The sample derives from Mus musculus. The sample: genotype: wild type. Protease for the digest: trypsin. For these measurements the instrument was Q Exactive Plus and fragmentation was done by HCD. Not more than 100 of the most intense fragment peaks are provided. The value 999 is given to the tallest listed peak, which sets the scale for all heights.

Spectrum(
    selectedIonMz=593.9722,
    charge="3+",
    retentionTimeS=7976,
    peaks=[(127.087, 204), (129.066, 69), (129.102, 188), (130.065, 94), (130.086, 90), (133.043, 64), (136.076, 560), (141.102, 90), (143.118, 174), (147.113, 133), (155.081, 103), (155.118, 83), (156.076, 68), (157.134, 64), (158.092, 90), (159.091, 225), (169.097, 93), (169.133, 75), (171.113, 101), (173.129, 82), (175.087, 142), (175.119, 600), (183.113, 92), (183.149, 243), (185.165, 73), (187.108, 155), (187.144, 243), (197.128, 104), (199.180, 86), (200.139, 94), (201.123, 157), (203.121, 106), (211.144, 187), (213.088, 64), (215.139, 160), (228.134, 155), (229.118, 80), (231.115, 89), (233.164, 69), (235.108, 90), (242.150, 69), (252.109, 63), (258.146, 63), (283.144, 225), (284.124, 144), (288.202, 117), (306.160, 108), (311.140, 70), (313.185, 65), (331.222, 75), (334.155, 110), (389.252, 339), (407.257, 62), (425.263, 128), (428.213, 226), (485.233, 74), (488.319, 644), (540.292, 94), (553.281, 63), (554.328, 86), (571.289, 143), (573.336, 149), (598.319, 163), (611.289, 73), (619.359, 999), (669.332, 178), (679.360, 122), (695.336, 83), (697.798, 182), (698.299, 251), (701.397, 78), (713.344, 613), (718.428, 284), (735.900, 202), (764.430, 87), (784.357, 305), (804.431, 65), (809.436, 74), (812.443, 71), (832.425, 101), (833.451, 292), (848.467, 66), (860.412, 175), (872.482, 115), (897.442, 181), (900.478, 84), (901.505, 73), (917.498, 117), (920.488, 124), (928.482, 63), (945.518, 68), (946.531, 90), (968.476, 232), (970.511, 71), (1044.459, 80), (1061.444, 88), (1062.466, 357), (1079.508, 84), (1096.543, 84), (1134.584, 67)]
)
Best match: SGMISGLDVSDVMVTIR (0.75)
Annotation:
175.12 → y1
288.20 → y2
389.25 → y3
488.32 → y4
619.36 → y5
718.43 → y6
833.45 → y7
920.49 → y8
1134.58 → y10
860.41 → b9
1062.47 → b11
158.09 → y1-NH3
701.40 → y6-NH3
1044.46 → b11-H2O
832.43 → a9
258.15 → ISG internal